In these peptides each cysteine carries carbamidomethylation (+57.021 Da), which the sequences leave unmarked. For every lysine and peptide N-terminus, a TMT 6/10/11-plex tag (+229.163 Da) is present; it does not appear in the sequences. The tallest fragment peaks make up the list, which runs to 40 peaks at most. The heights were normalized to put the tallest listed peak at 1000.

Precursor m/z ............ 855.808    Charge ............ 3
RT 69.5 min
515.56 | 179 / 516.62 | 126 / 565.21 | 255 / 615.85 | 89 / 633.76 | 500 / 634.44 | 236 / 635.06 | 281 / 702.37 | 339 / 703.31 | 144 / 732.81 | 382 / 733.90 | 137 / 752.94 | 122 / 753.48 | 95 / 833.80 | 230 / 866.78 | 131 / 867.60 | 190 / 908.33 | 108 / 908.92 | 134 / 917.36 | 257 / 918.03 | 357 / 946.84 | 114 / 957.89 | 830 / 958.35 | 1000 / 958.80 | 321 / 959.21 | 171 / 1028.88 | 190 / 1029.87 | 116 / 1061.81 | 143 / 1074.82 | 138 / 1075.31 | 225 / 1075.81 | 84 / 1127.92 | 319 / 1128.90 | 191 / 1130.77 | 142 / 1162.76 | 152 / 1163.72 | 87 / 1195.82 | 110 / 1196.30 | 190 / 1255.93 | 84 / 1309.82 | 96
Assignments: {"y(5)": 633.76, "y(6)": 732.81, "y(7)": 833.80, "y(8)": 946.84, "y(9)": 1061.81, "y(10)": 1162.76, "y(11)": 1309.82, "b(3)": 634.44, "b(6)": 957.89, "b(7)": 1028.88, "b(8)": 1127.92, "b(9)": 1255.93, "b(10)++": 702.37, "b(11)++": 752.94, "b(13)++": 866.78, "b(14)++": 917.36, "b(17)++": 1074.82, "b(19)++": 1195.82, "b(14)-H2O++": 908.33, "y(6) isotope": 733.90, "b(7) isotope": 1029.87, "b(8) isotope": 1128.90, "y(10) isotope": 1163.72}
First choice: YLQPLLAVQFTN[+0.9840]LTVDTEIR at M+1 [85%]
Mods: deamidation on N12
Formula: C115[13C]4H191N26[15N]O35
Cleavages seen: 13 of 19

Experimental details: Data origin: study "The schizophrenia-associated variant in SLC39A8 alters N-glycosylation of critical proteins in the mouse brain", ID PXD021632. Recorded for this sample: organism: Mus musculus; material: cerebral cortex; time: adult; extract: N-glycopeptides (HILIC and multi-lectin enrichment, PNGase F deglycosylated); fraction: 12. Peptides were produced with trypsin as the protease. Acquisition: CID on Orbitrap Fusion Lumos. Low-resolution MS/MS; allow 0.5 m/z on fragment masses.